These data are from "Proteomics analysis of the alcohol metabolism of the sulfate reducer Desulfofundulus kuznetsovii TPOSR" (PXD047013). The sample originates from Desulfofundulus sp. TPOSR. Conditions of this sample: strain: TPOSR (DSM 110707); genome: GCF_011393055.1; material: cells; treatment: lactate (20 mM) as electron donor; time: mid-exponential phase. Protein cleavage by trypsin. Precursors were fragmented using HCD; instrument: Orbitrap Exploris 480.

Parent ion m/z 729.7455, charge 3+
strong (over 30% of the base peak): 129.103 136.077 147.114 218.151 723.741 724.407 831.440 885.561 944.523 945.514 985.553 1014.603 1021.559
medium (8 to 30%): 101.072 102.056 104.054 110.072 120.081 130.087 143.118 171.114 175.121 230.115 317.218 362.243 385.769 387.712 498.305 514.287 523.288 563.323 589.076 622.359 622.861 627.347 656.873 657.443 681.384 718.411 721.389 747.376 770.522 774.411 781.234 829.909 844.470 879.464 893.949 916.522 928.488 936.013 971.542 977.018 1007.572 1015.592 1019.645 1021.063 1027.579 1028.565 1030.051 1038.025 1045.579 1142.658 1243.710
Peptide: RLIDEFGLTQEDIARLVAK
P(correct): 0.99
Other candidates: nothing close
Modified residues: none | Formula: C97H163N27O30 | Error: +4.0 ppm | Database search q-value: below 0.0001 | Source protein: Chromosome partitioning protein, ParB family (SAMN02745219_00801, A0A1M6D2E4) | Location: 133-151 | Order taken from the database: R1-D4, A14-R15
What each peak is: 147.11 (y1); 218.15 (y2); 317.22 (y3); 657.44 (y6); 770.52 (y7); 385.77 (y7^2); 885.56 (y8); 1014.60 (y9); 1142.66 (y10); 1243.71 (y11); 622.36 (y11^2); 498.31 (b4); 627.35 (b5); 774.41 (b6); 387.71 (b6^2); 831.44 (b7); 944.52 (b8); 1045.58 (b9); 523.29 (b9^2); 879.46 (b15^2); 936.01 (b16^2); 985.55 (b17^2); 1021.06 (b18^2); 129.10 (y1-H2O); 130.09 (y1-NH3); 563.32 (y10-NH3^2); 514.29 (b9-H2O^2); 977.02 (b17-NH3^2); 723.74 (precursor-H2O^3); 143.12 (GL-CO internal); 171.11 (GL internal); 230.12 (TQ internal); 101.07 (imm Q); 102.06 (imm E); 120.08 (imm F); 622.86 (y11^2+i); 1021.56 (b18^2+i)